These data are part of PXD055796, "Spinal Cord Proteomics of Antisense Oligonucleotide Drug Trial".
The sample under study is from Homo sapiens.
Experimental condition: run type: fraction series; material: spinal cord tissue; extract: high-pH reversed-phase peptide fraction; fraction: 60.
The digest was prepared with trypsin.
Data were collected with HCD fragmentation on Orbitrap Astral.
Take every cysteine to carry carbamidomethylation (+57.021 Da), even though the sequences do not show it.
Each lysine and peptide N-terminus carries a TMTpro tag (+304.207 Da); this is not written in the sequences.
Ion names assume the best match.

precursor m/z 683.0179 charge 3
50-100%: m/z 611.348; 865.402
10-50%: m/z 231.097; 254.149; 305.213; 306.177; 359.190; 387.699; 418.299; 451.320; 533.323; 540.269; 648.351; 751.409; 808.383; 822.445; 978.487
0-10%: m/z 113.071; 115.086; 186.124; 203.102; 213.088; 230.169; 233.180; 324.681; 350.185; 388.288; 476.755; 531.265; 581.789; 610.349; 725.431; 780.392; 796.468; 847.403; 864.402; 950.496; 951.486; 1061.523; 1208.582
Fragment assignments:
* 451.320 = y1
* 611.348 = y2
* 306.177 = y2^2
* 418.299 = b1
* 533.323 = b2
* 648.351 = b3
* 808.383 = b4
* 865.402 = b5
* 978.487 = b6
* 1208.582 = b8
* 751.409 = y3-NH3
* 822.445 = y4-NH3
* 950.496 = y5-H2O
* 951.486 = y5-NH3
* 847.403 = b5-H2O
* 1061.523 = b7-H2O
* 203.102 = internal TE-CO
* 213.088 = internal TE-H2O
* 231.097 = internal TE
* 305.213 = whole tag
Putative peptide: LDDCGLTEAR[Deamidated]CK
Est. probability: 90%
Modified residues: citrullination on R10
Elemental formula: C72[13C]14H145N19[15N]4O29S2
Share of listed intensity explained: 73%
Bonds covered: 9 of 11
From protein: Ribonuclease inhibitor (RNH1, P13489)
Residues: 35-46
Stretches of unproven order: T7-E8, A9-R10